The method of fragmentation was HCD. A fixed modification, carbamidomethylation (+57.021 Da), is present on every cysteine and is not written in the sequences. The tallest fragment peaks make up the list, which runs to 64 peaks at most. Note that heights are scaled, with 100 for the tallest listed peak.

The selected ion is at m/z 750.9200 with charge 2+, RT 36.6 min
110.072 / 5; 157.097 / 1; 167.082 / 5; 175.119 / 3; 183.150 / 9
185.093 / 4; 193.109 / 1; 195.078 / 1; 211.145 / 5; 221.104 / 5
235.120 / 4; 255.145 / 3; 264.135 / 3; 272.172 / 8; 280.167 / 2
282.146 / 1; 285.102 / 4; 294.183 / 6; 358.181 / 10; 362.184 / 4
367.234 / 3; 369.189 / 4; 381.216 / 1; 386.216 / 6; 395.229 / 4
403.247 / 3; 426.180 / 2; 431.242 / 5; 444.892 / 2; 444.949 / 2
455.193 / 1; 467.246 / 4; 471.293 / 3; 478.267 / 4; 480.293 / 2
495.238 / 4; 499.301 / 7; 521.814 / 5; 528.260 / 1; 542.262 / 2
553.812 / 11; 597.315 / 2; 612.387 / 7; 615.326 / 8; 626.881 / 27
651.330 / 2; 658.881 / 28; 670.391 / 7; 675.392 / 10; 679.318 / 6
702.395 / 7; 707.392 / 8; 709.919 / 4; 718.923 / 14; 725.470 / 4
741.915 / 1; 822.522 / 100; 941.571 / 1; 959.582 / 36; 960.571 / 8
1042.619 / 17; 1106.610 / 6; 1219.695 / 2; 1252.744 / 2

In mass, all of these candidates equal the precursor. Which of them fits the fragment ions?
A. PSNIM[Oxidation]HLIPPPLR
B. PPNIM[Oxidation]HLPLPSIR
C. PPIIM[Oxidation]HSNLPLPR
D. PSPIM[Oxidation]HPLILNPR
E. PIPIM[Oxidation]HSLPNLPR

It is D, PSPIM[Oxidation]HPLILNPR.

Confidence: 99%
Ions assigned:
ion	m/z
immonium H	110.07
a2	157.10
b2-H2O	167.08
y1	175.12
internal-PI-CO	183.15
b2	185.09
internal-PI	211.15
internal-HP	235.12
y2-NH3	255.15
b3-H2O	264.14
y2	272.17
b3	282.15
internal-M[Oxidation]H	285.10
internal-PIM[Oxidation]	358.18
a4	367.23
y3-NH3	369.19
y3	386.22
b4	395.23
y7-NH3 2+	403.25
b5-CH4SO	478.27
y8 2+	480.29
internal-PIM[Oxidation]H	495.24
y4	499.30
y9-CH4SO 2+	521.81
b5	542.26
y9 2+	553.81
y5	612.39
b6-CH4SO	615.33
y11-CH4SO 2+	626.88
y11 2+	658.88
y12 2+	702.40
parent-CH4SO 2+	718.92
y6	725.47
parent-H2O 2+	741.92
y7	822.52
y8	959.58
y9-CH4SO	1042.62
y9	1106.61
y10	1219.70